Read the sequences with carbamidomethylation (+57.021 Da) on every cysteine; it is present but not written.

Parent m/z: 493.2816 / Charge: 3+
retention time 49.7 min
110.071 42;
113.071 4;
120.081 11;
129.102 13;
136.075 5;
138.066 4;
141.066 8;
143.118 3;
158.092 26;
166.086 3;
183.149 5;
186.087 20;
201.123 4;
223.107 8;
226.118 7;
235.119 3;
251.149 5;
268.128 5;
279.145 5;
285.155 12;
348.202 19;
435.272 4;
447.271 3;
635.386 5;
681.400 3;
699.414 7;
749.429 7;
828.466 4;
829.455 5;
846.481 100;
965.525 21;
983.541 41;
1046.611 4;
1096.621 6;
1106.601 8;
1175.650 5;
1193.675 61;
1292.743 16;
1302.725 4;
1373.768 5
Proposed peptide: NAVPLHPNTVLRF - near certain
Modifications: none | Formula: C68H108N20O17 | Error: +1.9 ppm | Bond coverage: 9 of 12 | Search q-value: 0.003 | Precursor neutral mass: 1476.823 Da
Peaks accounted for:
110.071 42 [immonium H];
113.071 4 [?];
120.081 11 [immonium F];
129.102 13 [?];
136.075 5 [?];
138.066 4 [?];
141.066 8 [?];
143.118 3 [?];
158.092 26 [a2];
166.086 3 [y1];
183.149 5 [?];
186.087 20 [b2];
201.123 4 [internal TV];
223.107 8 [?];
226.118 7 [?];
235.119 3 [internal HP];
251.149 5 [internal LH];
268.128 5 [b3-NH3];
279.145 5 [?];
285.155 12 [b3];
348.202 19 [internal PLH];
435.272 4 [y3];
447.271 3 [internal VPLH];
635.386 5 [y5];
681.400 3 [internal PNTVLR];
699.414 7 [?];
749.429 7 [y6];
828.466 4 [y7-H2O];
829.455 5 [y7-NH3];
846.481 100 [y7];
965.525 21 [y8-H2O];
983.541 41 [y8];
1046.611 4 [?];
1096.621 6 [y9];
1106.601 8 [?];
1175.650 5 [?];
1193.675 61 [y10];
1292.743 16 [y11];
1302.725 4 [?];
1373.768 5 [?]

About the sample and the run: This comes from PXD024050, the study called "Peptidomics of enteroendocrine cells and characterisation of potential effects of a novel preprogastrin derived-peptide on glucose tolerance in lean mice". The analysed material came from Mus musculus. Protease treatment was omitted before the peptides were measured. The mass spectrometer used for acquisition was Q Exactive.